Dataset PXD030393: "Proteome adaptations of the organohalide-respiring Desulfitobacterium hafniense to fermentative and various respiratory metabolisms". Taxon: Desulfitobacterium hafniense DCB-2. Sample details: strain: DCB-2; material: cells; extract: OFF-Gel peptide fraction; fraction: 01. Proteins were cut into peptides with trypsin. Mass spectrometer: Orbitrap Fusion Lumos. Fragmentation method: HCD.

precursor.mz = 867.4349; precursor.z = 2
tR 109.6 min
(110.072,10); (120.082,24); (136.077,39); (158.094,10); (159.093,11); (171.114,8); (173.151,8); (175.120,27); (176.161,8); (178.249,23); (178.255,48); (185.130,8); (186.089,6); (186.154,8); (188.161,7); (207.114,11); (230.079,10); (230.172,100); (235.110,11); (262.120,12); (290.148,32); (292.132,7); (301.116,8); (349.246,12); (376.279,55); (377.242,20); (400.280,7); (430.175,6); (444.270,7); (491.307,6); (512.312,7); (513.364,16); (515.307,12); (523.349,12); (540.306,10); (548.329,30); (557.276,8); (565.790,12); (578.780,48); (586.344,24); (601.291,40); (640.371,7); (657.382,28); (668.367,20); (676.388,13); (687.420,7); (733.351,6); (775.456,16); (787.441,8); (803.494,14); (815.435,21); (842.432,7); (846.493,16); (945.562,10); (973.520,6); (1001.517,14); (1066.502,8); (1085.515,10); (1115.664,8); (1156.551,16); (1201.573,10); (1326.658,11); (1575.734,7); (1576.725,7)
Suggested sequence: [TMT6plex]-FYQFWINTDDR
How sure: very strong, 99%
Elemental formula: C79[13C]4H113N18[15N]O22 | Calculated mass: 1732.8412 Da | Error: +8.1 ppm | Explained intensity: 37% | Cleavages seen: 7 of 10 | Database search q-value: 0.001 | Species: Desulfitobacterium hafniense | Neutral mass: 1732.855 Da
Ions assigned: 120.082 -> F immonium, 136.077 -> Y immonium, 158.094 -> y1-NH3, 159.093 -> W immonium, 175.120 -> y1, 230.172 -> tag ion, 290.148 -> y2, 349.246 -> a1, 377.242 -> b1, 512.312 -> a2, 540.306 -> b2, 640.371 -> a3, 668.367 -> b3, 733.351 -> y6, 787.441 -> a4, 815.435 -> b4, 973.520 -> a5, 1001.517 -> b5, 1066.502 -> y8